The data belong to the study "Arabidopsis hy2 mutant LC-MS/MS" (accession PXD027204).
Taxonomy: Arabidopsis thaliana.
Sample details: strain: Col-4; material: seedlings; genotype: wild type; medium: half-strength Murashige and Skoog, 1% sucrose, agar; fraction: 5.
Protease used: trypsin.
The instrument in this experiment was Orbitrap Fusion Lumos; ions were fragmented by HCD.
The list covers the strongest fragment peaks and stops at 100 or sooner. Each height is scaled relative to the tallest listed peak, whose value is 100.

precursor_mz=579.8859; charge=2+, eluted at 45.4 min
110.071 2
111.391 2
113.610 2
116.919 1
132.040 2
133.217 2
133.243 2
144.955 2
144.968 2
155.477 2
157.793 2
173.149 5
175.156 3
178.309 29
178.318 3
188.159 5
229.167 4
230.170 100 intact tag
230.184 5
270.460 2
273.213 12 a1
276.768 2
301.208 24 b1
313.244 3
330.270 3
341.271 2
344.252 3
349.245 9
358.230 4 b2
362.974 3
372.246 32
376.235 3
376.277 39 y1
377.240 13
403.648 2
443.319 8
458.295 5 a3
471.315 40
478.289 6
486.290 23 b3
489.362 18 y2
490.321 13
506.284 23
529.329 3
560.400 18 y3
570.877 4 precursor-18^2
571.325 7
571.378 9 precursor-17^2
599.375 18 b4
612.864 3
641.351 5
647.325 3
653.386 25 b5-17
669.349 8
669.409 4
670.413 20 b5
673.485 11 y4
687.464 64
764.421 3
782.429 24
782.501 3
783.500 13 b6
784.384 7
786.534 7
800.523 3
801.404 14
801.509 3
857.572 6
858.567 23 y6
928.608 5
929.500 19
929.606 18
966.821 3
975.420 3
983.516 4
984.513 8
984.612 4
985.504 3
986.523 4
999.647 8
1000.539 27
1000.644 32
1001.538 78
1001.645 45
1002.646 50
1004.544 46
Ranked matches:
* (+229.16)-AGQLALK(+229.16) (prob. 0.99)
Calculated mass: 1157.7538 Da | Precursor error: +3.0 ppm | Bond coverage: 6 of 6 | Measured neutral mass: 1157.757 Da | Order not shown by the fragments: none
Probable second peptide in the scan: (+229.16)-AAVPTIK(+229.16) (2+), giving b2 372.246, b3 471.315, y4 687.464, b6 782.501, y5 786.534, y6 857.572